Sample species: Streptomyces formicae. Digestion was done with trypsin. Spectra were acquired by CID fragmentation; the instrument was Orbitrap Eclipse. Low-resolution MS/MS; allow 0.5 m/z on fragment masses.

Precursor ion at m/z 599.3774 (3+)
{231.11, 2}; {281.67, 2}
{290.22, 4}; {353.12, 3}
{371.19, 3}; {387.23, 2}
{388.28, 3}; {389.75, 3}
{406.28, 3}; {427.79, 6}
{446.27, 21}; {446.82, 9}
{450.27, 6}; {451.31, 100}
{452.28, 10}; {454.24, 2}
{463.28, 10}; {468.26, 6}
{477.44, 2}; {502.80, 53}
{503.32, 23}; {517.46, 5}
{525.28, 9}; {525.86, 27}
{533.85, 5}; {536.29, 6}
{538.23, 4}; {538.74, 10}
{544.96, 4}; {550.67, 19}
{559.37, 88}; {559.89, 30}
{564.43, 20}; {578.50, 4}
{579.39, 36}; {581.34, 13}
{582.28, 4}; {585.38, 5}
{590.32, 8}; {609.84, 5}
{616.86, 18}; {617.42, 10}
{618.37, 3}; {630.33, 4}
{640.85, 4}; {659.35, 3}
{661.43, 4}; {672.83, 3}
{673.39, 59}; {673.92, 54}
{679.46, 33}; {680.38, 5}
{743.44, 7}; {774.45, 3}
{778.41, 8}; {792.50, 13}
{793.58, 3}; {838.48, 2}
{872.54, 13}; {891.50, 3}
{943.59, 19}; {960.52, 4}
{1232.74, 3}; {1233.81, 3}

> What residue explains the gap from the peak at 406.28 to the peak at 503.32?
The difference is 97.04, which corresponds to proline (P), residue mass 97.05.

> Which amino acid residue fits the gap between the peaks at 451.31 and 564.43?
The interval measures 113.12 and matches leucine or isoleucine (L/I), residue mass 113.08.

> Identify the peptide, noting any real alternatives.
(+304.21)-TPFQLLIDIK(+304.21)
Reliability: high, 99%
Alternatives: none found

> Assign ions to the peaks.
b1 at 406.28; b5 2+ at 446.27; y1 at 451.31; y1 iso1 at 452.28; b6 2+ at 502.80; b2 at 503.32; b7 2+ at 559.37; y2 at 564.43; b8 2+ at 616.86; y3-H2O at 661.43; b9 2+ at 673.39; y3 at 679.46; y3 iso1 at 680.38; y4-H2O at 774.45; b4 at 778.41; y4 at 792.50; y4 iso1 at 793.58; b5 at 891.50; b8 at 1232.74; b8 iso1 at 1233.81